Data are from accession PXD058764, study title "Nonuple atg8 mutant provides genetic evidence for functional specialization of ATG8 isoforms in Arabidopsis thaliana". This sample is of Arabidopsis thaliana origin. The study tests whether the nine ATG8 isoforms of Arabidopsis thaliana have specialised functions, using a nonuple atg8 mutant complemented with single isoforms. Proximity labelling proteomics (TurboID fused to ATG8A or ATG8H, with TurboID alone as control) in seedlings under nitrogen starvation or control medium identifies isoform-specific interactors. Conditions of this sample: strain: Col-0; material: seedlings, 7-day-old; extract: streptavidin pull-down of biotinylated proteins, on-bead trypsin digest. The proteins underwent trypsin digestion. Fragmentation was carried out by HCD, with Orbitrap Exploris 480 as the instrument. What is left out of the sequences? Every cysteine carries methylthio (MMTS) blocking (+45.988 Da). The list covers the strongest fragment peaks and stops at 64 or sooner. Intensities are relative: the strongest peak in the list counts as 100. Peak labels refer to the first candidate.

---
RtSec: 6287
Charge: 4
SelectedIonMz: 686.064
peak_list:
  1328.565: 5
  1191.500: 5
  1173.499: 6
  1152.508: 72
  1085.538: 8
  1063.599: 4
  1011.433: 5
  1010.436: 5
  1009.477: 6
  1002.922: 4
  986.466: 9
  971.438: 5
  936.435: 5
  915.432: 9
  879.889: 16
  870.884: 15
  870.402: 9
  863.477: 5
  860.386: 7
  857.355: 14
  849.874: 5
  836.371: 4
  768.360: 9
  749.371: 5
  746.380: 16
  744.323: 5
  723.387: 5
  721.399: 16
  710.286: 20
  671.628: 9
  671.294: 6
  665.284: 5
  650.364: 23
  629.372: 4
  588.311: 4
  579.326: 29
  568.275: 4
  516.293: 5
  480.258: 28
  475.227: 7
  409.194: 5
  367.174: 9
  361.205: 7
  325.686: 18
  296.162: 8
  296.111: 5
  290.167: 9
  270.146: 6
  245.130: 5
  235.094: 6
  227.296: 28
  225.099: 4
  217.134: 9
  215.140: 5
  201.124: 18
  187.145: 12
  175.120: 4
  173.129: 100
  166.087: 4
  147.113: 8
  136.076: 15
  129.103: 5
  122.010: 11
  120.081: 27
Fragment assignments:
y1 147.113
y10 1191.500
y11 1328.565
y14 2+ 836.371
y15 2+ 879.889
y16 2+ 936.435
b2 225.099
b4 367.174
b5 480.258
b6 579.326
b6 2+ 290.167
b7 650.364
b7 2+ 325.686
b8 721.399
b8 2+ 361.205
b9 870.402
y1-H2O 129.103
y10-H2O 1173.499
y15-H2O 2+ 870.884
Ranking: {"HSAALVAACISTIEHSTW[+31.9898]NESNHGK": "55%"}
Measured neutral mass: 2740.227 Da